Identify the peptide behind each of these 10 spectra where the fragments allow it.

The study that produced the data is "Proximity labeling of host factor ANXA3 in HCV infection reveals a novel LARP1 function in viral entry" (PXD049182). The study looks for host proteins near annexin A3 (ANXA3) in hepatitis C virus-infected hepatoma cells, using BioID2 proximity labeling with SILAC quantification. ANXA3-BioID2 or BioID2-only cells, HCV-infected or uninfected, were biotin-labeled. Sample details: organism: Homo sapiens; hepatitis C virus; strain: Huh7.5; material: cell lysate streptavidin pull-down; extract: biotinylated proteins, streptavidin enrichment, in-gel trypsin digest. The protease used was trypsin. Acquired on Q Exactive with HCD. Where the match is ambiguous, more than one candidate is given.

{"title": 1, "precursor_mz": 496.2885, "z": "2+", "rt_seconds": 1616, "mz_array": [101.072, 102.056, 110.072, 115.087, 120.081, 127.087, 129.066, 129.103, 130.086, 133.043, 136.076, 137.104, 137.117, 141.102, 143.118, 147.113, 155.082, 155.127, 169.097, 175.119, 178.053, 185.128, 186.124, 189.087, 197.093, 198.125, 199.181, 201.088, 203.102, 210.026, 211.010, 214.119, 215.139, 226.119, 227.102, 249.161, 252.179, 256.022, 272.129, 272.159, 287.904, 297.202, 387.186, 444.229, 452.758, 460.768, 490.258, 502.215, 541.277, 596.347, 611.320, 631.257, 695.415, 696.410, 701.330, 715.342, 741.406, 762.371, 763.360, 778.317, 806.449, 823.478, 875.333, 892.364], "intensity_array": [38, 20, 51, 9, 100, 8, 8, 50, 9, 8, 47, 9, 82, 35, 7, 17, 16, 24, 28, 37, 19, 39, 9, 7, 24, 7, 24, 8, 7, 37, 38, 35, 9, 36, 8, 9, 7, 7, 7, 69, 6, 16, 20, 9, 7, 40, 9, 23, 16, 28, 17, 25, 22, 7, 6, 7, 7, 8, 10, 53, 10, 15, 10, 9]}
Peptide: APQVVAEAAK(+8.01) [99%]
Elemental formula: C37[13C]6H74N10[15N]2O14
Labelled peaks:
  155.127 y(1) +K(+8.01)
  297.202 y(3) +AA
  596.347 y(6) +VAE
  695.415 y(7) +V
  823.478 y(8) +Q
  460.768 y(9)^2 +P
  169.097 b(2) +AP
  137.117 y(1)-H2O
  806.449 y(8)-NH3
  141.102 a(2)
  101.072 imm Q
  102.056 imm E

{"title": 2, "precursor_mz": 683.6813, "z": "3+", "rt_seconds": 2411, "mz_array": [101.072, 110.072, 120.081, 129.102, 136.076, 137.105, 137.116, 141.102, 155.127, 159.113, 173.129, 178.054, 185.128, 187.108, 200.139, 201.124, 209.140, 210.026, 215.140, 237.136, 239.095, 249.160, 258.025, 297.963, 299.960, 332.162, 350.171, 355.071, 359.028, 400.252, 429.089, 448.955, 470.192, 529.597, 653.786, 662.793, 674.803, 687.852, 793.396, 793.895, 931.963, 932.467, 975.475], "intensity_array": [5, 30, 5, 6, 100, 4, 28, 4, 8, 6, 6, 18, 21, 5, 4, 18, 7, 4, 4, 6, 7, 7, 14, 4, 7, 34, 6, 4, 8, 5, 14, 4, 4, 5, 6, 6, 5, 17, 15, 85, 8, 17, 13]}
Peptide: VSYIPDEQIAQGPENGR(+10.01)R(+10.01) [90%]
Elemental formula: C74[13C]12H137N19[15N]8O30
Labelled peaks:
  185.128 y(1) +R(+10.01)
  687.852 y(12)^2
  793.895 y(14)^2 +PD
  931.963 y(16)^2 +YI
  975.475 y(17)^2 +S
  187.108 b(2) +VS
  350.171 b(3) +Y
  332.162 b(3)-H2O
  159.113 a(2)
  101.072 imm Q
  136.076 imm Y

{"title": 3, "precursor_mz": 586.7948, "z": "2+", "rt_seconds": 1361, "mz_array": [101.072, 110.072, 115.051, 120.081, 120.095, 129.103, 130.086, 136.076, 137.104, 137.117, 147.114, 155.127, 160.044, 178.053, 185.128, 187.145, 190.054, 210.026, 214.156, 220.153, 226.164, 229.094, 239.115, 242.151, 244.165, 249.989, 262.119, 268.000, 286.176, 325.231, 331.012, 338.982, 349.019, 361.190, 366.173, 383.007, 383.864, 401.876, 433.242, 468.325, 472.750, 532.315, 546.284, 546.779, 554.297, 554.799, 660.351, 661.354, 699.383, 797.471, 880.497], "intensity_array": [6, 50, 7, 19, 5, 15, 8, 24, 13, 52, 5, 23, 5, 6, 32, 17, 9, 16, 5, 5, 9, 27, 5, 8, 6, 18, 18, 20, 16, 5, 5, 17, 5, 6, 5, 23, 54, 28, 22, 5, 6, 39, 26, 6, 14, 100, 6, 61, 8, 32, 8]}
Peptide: GGNM(+15.99)K(+8.01)EVFTR(+10.01) [90%]
Elemental formula: C36[13C]12H79N9[15N]6O16S
Labelled peaks:
  185.128 y(1) +R(+10.01)
  286.176 y(2) +T
  433.242 y(3) +F
  532.315 y(4) +V
  661.354 y(5) +E
  797.471 y(6) +K(+8.01)
  472.750 y(7)^2 +M(+15.99)
  115.051 b(2) +GG
  229.094 b(3) +N
  554.799 p-CH4SO^2
  120.081 imm F

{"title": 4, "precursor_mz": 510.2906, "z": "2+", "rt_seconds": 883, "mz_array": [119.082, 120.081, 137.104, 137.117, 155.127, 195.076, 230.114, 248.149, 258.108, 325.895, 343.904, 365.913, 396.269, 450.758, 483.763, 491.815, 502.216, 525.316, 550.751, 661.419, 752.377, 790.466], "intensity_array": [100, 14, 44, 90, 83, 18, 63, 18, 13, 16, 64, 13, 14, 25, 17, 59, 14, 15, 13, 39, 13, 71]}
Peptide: TQEK(+8.01)EQIK(+8.01) [99%]
Elemental formula: C30[13C]12H74N8[15N]4O16
Labelled peaks:
  155.127 y(1) +K(+8.01)
  396.269 y(3) +QI
  525.316 y(4) +E
  661.419 y(5) +K(+8.01)
  790.466 y(6) +E
  230.114 b(2) +TQ
  752.377 b(6)
  137.117 y(1)-H2O
  450.758 y(7)-H2O^2

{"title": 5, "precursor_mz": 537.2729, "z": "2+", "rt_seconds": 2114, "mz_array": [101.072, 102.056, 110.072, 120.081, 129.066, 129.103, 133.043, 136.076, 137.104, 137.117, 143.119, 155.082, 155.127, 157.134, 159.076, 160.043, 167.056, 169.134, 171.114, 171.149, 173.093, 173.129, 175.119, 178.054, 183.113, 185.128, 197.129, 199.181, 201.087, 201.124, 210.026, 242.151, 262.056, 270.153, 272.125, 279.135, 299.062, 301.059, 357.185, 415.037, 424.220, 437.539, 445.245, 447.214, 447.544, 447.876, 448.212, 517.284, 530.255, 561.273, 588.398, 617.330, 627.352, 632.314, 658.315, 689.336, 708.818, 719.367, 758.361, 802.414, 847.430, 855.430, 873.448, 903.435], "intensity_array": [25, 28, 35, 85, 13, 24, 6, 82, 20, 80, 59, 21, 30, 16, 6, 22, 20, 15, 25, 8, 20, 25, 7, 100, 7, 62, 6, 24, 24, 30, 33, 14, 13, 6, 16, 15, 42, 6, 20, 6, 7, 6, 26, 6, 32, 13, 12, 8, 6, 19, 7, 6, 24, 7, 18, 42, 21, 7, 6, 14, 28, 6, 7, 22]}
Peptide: EAALGAGFSDK(+8.01) [99%]
Elemental formula: C40[13C]6H72N10[15N]2O17
Labelled peaks:
  155.127 y(1) +K(+8.01)
  270.153 y(2) +D
  357.185 y(3) +S
  561.273 y(5) +GF
  632.314 y(6) +A
  689.336 y(7) +G
  802.414 y(8) +L
  873.448 y(9) +A
  201.087 b(2) +EA
  272.125 b(3) +A
  137.117 y(1)-H2O
  855.430 y(9)-H2O
  424.220 b(5)-H2O
  102.056 a(1)
  173.093 a(2)
  242.151 internal ALG
  120.081 imm F

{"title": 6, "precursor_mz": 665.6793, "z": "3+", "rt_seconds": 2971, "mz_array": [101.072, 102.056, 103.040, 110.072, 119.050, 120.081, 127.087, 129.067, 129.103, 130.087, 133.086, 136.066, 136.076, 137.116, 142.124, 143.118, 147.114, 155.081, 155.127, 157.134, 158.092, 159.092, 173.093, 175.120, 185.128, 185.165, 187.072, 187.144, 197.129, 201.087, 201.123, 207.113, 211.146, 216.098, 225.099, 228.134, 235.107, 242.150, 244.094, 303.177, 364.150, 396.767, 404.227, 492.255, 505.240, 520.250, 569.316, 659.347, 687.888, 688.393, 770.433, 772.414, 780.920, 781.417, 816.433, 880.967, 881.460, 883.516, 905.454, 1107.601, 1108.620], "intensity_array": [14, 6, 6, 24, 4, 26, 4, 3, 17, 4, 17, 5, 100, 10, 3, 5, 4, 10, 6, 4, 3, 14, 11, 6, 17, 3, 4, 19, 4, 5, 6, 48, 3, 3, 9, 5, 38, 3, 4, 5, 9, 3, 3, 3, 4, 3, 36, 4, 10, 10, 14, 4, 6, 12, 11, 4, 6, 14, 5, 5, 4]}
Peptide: YAEAGEGPISHLATTALQR(+10.01) [90%]
Elemental formula: C80[13C]6H137N21[15N]4O29
Labelled peaks:
  185.128 y(1) +R(+10.01)
  770.433 y(7)
  883.516 y(8) +L
  1107.601 y(10) +SH
  687.888 y(13)^2 +GPI
  780.920 y(15)^2 +GE
  816.433 y(16)^2 +A
  880.967 y(17)^2 +E
  235.107 b(2) +YA
  364.150 b(3) +E
  772.414 y(15)-NH3^2
  207.113 a(2)
  127.087 internal GP-CO
  129.067 internal AG
  155.081 internal GP
  173.093 internal AT
  187.072 internal GE
  201.087 internal AE
  201.123 internal IS
  225.099 internal SH
  242.150 internal LQ
  244.094 internal GEG
  101.072 imm Q
  102.056 imm E
  110.072 imm H
  136.076 imm Y
  688.393 y(13)^2+i

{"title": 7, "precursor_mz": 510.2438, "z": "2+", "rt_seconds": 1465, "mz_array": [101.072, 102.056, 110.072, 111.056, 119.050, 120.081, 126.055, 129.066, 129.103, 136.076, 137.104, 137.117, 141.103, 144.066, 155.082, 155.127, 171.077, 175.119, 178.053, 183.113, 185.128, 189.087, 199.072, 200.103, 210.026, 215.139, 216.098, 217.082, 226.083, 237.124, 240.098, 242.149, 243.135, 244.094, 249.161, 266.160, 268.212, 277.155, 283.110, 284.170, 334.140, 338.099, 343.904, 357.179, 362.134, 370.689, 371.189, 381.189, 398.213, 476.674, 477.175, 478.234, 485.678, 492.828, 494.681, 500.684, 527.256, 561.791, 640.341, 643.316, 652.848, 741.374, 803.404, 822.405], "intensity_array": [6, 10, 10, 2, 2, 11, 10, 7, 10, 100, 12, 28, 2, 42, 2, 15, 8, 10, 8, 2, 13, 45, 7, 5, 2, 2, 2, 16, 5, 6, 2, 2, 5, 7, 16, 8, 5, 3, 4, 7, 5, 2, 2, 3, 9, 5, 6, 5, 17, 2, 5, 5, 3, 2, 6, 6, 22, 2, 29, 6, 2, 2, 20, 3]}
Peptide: DTYIENEK(+8.01) [99%]
Elemental formula: C37[13C]6H66N8[15N]2O18
Labelled peaks:
  155.127 y(1) +K(+8.01)
  284.170 y(2) +E
  398.213 y(3) +N
  527.256 y(4) +E
  640.341 y(5) +I
  803.404 y(6) +Y
  217.082 b(2) +DT
  137.117 y(1)-H2O
  266.160 y(2)-H2O
  381.189 y(3)-NH3
  199.072 b(2)-H2O
  362.134 b(3)-H2O
  189.087 a(2)
  215.139 internal IE-CO
  216.098 internal EN-CO
  226.083 internal EN-H2O
  243.135 internal IE
  244.094 internal EN
  249.161 internal YI-CO
  277.155 internal YI
  357.179 internal IEN
  102.056 imm E
  136.076 imm Y

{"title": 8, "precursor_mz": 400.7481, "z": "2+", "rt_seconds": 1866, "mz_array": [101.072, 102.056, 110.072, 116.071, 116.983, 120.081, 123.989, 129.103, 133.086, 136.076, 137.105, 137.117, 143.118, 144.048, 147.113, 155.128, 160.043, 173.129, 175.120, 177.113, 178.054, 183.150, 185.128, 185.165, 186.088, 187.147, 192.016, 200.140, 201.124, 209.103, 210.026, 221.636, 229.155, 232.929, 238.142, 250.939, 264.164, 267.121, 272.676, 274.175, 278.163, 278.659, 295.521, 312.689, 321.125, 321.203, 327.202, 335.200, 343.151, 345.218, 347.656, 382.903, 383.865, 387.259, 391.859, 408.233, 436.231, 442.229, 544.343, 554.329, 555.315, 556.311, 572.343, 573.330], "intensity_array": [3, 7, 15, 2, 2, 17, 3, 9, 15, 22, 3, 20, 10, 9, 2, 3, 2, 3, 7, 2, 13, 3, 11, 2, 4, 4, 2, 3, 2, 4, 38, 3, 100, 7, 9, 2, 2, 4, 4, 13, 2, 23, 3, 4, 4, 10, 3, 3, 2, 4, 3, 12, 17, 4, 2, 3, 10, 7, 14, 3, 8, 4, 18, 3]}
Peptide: K(+8.01)HANIPL [95%]
Elemental formula: C30[13C]6H61N9[15N]2O9
Labelled peaks:
  229.155 y(2) +PL
  274.175 b(2) +K(+8.01)H
  345.218 b(3) +A
  572.343 b(5) +NI
  335.200 b(6)^2 +P
  327.202 b(3)-H2O
  442.229 b(4)-NH3
  554.329 b(5)-H2O
  555.315 b(5)-NH3
  278.163 b(5)-NH3^2
  544.343 a(5)
  436.231 internal HANI
  110.072 imm H

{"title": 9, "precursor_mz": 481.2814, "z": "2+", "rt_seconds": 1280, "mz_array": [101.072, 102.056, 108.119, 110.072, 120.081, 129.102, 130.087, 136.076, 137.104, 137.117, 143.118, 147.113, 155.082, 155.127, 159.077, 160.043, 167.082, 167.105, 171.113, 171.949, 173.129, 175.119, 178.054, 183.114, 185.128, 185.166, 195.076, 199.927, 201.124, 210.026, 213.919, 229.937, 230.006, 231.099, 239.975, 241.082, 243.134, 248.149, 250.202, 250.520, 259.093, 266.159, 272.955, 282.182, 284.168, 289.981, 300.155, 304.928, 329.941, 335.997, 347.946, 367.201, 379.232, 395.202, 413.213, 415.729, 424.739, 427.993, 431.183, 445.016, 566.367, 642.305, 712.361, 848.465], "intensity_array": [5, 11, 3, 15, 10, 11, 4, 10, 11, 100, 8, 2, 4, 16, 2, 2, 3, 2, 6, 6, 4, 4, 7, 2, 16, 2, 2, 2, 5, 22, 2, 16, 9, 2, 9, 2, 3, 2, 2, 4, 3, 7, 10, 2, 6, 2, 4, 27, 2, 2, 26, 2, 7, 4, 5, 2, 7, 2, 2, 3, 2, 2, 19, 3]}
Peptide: LK(+8.01)DAIEEK(+8.01) [75%]
Labelled peaks:
  155.127 y(1) +K(+8.01)
  284.168 y(2) +E
  413.213 y(3) +E
  712.361 y(6) +DAI
  848.465 y(7) +K(+8.01)
  424.739 y(7)^2
  250.202 b(2) +LK(+8.01)
  137.117 y(1)-H2O
  266.159 y(2)-H2O
  395.202 y(3)-H2O
  415.729 y(7)-H2O^2
  102.056 imm E

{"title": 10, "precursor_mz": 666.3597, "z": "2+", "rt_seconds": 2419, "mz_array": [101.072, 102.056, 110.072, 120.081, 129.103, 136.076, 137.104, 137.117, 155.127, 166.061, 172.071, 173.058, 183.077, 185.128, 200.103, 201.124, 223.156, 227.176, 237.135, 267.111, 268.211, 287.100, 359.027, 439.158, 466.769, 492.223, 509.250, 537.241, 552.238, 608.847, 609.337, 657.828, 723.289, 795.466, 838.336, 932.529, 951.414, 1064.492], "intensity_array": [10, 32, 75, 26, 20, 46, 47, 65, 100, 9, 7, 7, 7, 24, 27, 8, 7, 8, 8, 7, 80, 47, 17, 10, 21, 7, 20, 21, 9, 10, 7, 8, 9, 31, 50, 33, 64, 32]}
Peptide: DGNLHEGDIILK(+8.01) [99%]
Elemental formula: C51[13C]6H94N14[15N]2O20
Labelled peaks:
  155.127 y(1) +K(+8.01)
  268.211 y(2) +L
  795.466 y(7)
  932.529 y(8) +H
  466.769 y(8)^2
  608.847 y(11)^2 +GNL
  173.058 b(2) +DG
  287.100 b(3) +N
  537.241 b(5) +LH
  838.336 b(8) +EGD
  951.414 b(9) +I
  1064.492 b(10) +I
  137.117 y(1)-H2O
  509.250 a(5)
  172.071 internal GN
  227.176 internal II
  267.111 internal HE
  439.158 internal HEGD
  102.056 imm E
  110.072 imm H